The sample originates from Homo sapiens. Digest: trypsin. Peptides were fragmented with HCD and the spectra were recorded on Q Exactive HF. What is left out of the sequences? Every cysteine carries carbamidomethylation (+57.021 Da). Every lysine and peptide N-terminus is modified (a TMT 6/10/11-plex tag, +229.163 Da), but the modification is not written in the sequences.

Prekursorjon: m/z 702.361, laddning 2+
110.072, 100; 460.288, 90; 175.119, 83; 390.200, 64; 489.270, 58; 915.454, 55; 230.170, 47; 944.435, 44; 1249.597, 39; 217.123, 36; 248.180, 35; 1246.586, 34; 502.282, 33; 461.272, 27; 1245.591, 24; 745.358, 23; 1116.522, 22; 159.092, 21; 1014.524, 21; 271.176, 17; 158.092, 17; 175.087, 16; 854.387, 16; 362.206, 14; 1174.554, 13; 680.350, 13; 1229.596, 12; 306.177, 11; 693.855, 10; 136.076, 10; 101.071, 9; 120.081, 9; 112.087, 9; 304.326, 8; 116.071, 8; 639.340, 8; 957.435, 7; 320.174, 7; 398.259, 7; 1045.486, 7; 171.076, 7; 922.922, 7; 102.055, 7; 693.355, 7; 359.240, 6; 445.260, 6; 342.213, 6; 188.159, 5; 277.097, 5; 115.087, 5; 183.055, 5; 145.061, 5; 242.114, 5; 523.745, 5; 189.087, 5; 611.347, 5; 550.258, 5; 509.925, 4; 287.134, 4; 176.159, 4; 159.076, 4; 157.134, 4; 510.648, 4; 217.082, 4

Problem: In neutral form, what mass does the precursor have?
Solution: In daltons, 1402.707, from (m/z − 1.00728) × 2.

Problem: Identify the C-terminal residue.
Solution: Arginine, i.e. R.

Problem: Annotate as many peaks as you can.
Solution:
| m/z | ion |
|---|---|
| 175.119 | y1 +R |
| 359.240 | y3 +AI |
| 460.288 | y4 +T |
| 915.454 | y8 |
| 1014.524 | y9 +V |
| 390.200 | b1 +C |
| 489.270 | b2 +V |
| 944.435 | b6 |
| 1045.486 | b7 +T |
| 1116.522 | b8 +A |
| 1229.596 | b9 +I |
| 158.092 | y1-17 |
| 271.176 | y2-17 |
| 342.213 | y3-17 |
| 362.206 | a1 |
| 461.272 | a2 |
| 693.355 | p-18^2 |
| 693.855 | p-17^2 |
| 189.087 | int DT-28 |
| 217.082 | int DT |
| 101.071 | immonium Q |
| 112.087 | immonium R-17 |
| 230.170 | cleaved tag |

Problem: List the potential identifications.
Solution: CVPDQDTAIR - 99%

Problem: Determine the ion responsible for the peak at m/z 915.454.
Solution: The annotation at m/z 915.454 is y8, which stands for the last 8 residues (PDQDTAIR), charge 1+.

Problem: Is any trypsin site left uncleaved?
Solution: Count: 0.

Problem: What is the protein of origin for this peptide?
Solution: Immunoglobulin heavy constant mu (IGHM, P01871), residues 214 to 223 (other genes whose proteins hold it: 1).